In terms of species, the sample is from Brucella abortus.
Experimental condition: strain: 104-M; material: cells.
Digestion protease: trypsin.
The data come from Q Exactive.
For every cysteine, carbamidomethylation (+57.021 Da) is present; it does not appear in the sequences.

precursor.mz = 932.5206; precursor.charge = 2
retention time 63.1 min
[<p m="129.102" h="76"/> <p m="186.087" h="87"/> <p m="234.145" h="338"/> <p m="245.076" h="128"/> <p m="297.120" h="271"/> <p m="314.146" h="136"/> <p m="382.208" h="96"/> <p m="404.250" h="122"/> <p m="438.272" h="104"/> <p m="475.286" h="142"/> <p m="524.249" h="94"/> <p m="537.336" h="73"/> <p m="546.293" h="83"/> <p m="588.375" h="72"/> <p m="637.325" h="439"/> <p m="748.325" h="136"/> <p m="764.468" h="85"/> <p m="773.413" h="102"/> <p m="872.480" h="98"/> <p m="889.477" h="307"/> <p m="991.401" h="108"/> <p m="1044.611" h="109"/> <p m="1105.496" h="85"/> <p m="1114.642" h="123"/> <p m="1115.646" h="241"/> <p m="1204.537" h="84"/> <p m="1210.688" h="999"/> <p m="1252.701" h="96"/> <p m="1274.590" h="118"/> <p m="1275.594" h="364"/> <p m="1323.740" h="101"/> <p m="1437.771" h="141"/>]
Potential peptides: {"QGQINLPQIVVQVQDGK": "90%"}
Mods: none | Elemental formula: C81H138N24O26 | Explained intensity: 48% | Cleavages seen: 7 of 16 | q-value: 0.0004 | From protein: Leu/Ile/Val-binding protein homolog 5 (BruAb2_1129, Q576D4) | Taxon: Brucella abortus
Peak identities: y5 = 546.293; y7 = 773.413; y8 = 872.480; y11 = 1210.688; y12 = 1323.740; b2 = 186.087; b3 = 314.146; y1-H2O = 129.102; b3-NH3 = 297.120; b5-NH3 = 524.249; b6-NH3 = 637.325; internal-INLP = 438.272; internal-PQIVV = 537.336